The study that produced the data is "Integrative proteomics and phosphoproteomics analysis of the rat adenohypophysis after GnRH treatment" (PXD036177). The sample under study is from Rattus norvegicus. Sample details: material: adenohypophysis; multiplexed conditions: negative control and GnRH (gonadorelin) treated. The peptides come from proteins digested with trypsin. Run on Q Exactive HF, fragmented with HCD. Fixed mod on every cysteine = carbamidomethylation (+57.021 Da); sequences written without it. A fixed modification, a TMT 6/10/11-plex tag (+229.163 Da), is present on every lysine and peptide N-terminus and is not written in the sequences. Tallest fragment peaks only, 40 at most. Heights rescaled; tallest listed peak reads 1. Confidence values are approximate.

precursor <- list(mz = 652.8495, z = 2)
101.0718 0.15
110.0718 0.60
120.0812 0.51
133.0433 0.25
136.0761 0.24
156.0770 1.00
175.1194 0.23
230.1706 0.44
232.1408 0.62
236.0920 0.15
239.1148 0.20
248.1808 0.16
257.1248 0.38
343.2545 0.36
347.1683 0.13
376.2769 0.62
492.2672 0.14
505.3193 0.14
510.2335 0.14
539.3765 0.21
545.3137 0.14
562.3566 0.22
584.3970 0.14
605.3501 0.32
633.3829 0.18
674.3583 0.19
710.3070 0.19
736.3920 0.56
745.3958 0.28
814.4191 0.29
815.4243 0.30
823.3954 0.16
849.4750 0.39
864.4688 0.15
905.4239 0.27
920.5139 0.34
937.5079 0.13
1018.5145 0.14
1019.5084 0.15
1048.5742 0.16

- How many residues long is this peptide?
  9 residues.

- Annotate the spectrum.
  {"156.0770": "y1 +H", "257.1248": "y2 +T", "492.2672": "b2 +DF", "605.3501": "b3 +L", "736.3920": "b4 +M", "849.4750": "b5 +L", "920.5139": "b6 +A", "1048.5742": "b7 +Q", "239.1148": "y2-H2O", "101.0718": "imm. Q", "110.0718": "imm. H", "120.0812": "imm. F", "230.1706": "intact tag"}

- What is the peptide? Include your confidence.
  1) DFLMLAQTH (0.99)

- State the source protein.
  Oxysterol-binding protein (Osbp, D4A9D8), residues 276 to 284.

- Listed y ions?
  y1 and y2.

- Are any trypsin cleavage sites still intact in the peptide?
  The peptide contains none.

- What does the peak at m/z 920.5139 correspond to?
  The m/z 920.5139 peak is b6, meaning the first 6 residues (DFLMLA), charge 1+.